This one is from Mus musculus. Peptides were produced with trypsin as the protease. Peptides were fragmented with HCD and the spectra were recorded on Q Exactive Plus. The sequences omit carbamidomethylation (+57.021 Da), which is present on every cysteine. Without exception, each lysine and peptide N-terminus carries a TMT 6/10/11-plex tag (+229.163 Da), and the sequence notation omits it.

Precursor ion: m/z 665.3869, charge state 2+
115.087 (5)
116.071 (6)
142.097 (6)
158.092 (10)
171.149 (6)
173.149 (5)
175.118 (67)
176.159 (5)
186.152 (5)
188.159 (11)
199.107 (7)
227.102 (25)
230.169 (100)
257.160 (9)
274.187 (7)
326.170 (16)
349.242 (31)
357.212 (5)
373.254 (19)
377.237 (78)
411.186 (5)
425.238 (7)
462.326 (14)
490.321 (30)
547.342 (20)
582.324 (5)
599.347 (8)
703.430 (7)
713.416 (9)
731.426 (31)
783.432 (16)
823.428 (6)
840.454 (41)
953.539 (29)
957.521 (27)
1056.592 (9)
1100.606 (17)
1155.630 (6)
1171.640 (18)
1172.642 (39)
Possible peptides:
1. FIGPSPEVVR (99%)
Chemical formula: C59[13C]4H101N14[15N]O16
Calculated mass: 1328.7655 Da
Matched intensity: 83%
Bond coverage: 7 of 9
Measured neutral mass: 1328.759 Da
Annotated peaks:
y1-NH3	158.092
y1	175.118
internal-PE-CO	199.107
internal-PE	227.102
intact tag	230.169
y2-NH3	257.160
y2	274.187
internal-PEV	326.170
a1	349.242
y3	373.254
b1	377.237
internal-PSPE	411.186
internal-PEVV	425.238
a2	462.326
b2	490.321
b3	547.342
y5-NH3	582.324
y5	599.347
a5	703.430
b5-H2O	713.416
b5	731.426
y7	783.432
y8-NH3	823.428
y8	840.454
y9	953.539
b7	957.521
b8	1056.592